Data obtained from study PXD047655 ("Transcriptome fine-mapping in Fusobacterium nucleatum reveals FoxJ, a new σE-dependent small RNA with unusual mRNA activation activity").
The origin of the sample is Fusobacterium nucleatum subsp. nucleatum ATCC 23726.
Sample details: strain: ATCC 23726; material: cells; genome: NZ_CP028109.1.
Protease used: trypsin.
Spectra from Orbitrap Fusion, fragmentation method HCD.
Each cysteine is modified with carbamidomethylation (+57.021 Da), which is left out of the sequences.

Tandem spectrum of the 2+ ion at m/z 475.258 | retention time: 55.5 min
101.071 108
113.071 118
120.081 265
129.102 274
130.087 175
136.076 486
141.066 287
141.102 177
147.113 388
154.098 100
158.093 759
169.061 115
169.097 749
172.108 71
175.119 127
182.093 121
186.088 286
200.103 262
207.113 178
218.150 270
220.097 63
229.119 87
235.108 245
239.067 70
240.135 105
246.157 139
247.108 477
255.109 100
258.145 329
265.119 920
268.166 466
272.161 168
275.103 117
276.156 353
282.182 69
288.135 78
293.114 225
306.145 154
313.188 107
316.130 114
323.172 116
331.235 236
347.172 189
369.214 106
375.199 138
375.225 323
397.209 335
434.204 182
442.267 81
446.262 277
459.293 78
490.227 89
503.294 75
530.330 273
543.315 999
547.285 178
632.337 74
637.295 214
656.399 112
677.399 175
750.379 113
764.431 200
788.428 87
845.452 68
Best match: NASFAQIAK, 99%
Modifications: none
Calculated mass: 948.5029 Da
Matched intensity: 31%
Organism: Fusobacterium nucleatum
Precursor neutral mass: 948.501 Da
Order not fixed by the main ion series: N1-A2
Assignments:
101.071 108 Q immonium
113.071 118 unassigned
120.081 265 F immonium
129.102 274 y1-H2O+
130.087 175 y1-NH3+
136.076 486 unassigned
141.066 287 unassigned
141.102 177 unassigned
147.113 388 y1+
154.098 100 unassigned
158.093 759 a2+
169.061 115 b2-NH3+
169.097 749 unassigned
172.108 71 unassigned
175.119 127 unassigned
182.093 121 unassigned
186.088 286 b2+
200.103 262 unassigned
207.113 178 unassigned
218.150 270 y2+
220.097 63 unassigned
229.119 87 unassigned
235.108 245 unassigned
239.067 70 unassigned
240.135 105 unassigned
246.157 139 unassigned
247.108 477 unassigned
255.109 100 b3-H2O+
258.145 329 unassigned
265.119 920 unassigned
268.166 466 unassigned
272.161 168 unassigned
275.103 117 unassigned
276.156 353 unassigned
282.182 69 unassigned
288.135 78 int(ASF-H2O)
293.114 225 unassigned
306.145 154 int(ASF)
313.188 107 int(AQI)
316.130 114 unassigned
323.172 116 unassigned
331.235 236 y3+
347.172 189 int(FAQ)
369.214 106 unassigned
375.199 138 unassigned
375.225 323 unassigned
397.209 335 unassigned
434.204 182 int(SFAQ)
442.267 81 y4-NH3+
446.262 277 unassigned
459.293 78 y4+
490.227 89 unassigned
503.294 75 unassigned
530.330 273 y5+
543.315 999 unassigned
547.285 178 unassigned
632.337 74 unassigned
637.295 214 unassigned
656.399 112 unassigned
677.399 175 y6+
750.379 113 unassigned
764.431 200 y7+
788.428 87 unassigned
845.452 68 unassigned